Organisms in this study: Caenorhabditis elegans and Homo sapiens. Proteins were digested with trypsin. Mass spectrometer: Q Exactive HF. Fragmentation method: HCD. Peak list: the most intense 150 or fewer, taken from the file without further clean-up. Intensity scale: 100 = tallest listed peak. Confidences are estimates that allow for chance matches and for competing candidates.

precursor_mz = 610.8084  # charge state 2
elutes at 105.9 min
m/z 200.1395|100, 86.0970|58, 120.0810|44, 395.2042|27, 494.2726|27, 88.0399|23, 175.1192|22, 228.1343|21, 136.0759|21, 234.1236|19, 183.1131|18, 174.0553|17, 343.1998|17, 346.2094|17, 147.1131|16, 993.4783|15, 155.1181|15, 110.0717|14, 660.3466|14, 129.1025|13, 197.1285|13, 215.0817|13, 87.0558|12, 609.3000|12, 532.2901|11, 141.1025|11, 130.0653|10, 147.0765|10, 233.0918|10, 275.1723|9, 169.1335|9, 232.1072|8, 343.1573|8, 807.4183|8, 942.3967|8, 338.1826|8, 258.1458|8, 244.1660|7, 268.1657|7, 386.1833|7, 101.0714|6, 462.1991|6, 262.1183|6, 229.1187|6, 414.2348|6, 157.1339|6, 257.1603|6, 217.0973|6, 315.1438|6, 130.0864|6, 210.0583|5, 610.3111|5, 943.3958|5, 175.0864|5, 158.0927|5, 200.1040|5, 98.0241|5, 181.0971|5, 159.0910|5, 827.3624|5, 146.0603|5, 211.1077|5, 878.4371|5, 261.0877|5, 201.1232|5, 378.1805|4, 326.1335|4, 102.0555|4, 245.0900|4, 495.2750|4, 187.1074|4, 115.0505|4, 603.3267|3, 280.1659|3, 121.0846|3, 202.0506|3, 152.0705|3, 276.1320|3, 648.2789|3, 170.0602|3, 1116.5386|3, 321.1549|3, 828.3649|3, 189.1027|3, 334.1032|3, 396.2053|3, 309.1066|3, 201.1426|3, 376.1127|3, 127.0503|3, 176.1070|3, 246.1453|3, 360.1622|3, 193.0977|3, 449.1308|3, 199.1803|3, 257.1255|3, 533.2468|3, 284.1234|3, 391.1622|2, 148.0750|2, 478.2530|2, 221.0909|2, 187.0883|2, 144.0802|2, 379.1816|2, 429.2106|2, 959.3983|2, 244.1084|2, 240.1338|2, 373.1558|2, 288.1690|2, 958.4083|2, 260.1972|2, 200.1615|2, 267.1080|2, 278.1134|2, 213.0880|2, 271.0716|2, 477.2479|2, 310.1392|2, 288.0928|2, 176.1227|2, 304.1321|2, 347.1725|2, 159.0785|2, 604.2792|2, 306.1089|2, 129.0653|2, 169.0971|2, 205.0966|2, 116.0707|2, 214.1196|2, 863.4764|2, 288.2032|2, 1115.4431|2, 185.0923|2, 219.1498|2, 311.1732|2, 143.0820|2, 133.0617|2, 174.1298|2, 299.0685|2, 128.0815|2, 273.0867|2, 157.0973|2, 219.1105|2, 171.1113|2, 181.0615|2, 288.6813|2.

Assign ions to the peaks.
y1 +K 147.11 | y2 +Q 275.17 | y3 +A 346.21 | y4 +W 532.29 | y5 +A 603.33 | y6 +G 660.35 | y7 +F 807.42 | y9 +DA 993.48 | b2 +NI 228.13 | b3 +D 343.16 | y1-H2O 129.10 | y1-NH3 130.09 | y2-H2O 257.16 | y2-NH3 258.15 | b2-NH3 211.11 | b3-NH3 326.13 | a1 87.06 | a2 200.14 | int GAW 315.14 | int AFGA 347.17 | int WAQ 386.18 | int DAFG 391.16 | immonium L/I 86.10 | immonium D 88.04 | immonium Q 101.07 | immonium F 120.08 | immonium W 159.09 | immonium F iso1 121.08 | a2 iso1 201.14

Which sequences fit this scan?
NIDAFGAWAQK
P(correct): 99%

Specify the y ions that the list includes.
y1, y2, y3, y4, y5, y6, y7 and y9.

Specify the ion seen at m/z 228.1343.
At m/z 228.1343 the ion is b2, which denotes the first 2 residues (NI), charge 1+.

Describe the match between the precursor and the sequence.
Using the theoretical m/z of 610.8066, one obtains an error of +3.0 ppm.

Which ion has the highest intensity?
The signal at m/z 200.1395 corresponds to a2, namely the first 2 residues (NI), charge 1+, minus CO.